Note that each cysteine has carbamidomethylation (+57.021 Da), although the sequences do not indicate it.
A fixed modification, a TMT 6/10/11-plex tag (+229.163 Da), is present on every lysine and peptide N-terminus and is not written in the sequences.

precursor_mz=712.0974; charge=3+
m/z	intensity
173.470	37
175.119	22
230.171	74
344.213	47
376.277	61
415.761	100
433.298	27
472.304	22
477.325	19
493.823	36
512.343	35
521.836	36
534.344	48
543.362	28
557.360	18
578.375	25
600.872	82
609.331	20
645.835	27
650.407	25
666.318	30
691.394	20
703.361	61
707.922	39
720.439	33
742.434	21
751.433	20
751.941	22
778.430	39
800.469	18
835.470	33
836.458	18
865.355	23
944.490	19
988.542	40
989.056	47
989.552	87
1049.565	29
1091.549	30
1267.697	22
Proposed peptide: KTANLVDVDSVTGK (99%)
Precursor error: +4.2 ppm
Bonds covered: 9 of 13
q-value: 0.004
Protein match: Uncharacterized protein (CHLRE_06g298500v5, A0A2K3DQR9)
Taxon: Chlamydomonas reinhardtii
Measured neutral mass: 2133.270 Da
Peptide ends: one end was not made by the enzyme
Identified fragments:
tag ion 230.171
y1 376.277
y2 433.298
b5 2+ 493.823
y3 534.344
b6 2+ 543.362
b7 2+ 600.872
b8 2+ 650.407
b9 2+ 707.922
y5 720.439
b10-H2O 2+ 742.434
b10 2+ 751.433
b10 2+ isotope 751.941
y6 835.470
y8 1049.565

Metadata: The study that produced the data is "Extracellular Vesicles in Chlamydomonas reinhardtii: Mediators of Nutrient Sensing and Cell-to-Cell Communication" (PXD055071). Organism: Chlamydomonas reinhardtii. For digestion, trypsin was used. The measurements used Orbitrap Fusion as the mass spectrometer and HCD for fragmentation.